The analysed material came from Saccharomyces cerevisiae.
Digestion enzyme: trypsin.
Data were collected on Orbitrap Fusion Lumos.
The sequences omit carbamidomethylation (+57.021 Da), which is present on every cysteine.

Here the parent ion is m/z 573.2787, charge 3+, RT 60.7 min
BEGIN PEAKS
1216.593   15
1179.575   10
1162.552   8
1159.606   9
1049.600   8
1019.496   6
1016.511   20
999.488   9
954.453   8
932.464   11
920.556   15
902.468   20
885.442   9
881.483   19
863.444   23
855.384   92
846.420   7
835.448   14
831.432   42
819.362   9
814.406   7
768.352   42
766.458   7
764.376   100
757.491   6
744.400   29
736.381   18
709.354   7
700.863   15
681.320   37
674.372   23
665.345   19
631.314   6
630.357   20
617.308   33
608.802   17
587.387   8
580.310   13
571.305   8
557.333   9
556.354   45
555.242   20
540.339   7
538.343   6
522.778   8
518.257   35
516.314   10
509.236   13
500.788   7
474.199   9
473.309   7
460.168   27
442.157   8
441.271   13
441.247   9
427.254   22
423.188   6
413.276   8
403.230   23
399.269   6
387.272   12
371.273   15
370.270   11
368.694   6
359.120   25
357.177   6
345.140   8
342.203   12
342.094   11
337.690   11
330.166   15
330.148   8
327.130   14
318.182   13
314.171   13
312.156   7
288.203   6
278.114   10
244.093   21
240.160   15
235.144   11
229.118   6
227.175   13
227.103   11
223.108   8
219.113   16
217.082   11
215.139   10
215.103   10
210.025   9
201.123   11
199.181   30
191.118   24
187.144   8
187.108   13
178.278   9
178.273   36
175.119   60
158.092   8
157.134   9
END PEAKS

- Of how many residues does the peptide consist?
  14 amino acid residues.

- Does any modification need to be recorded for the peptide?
  No.

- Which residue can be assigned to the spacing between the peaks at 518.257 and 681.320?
  gap=163.063; residue=tyrosine (Y); residue mass=163.063

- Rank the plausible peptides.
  {"MRLSEFVSSYDLDR": 0.99}

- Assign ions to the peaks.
  y1 175.12, y3 403.23, y4 518.26, y5 681.32, y6 768.35, y7 855.38, y8 954.45, b5 617.31, b6 764.38, b7 863.44, y1-NH3 158.09, b7-NH3 846.42, b8-H2O 932.46, b9-H2O 1019.50, a6 736.38, a7 835.45, internal-LSE-H2O 312.16, internal-LSE 330.17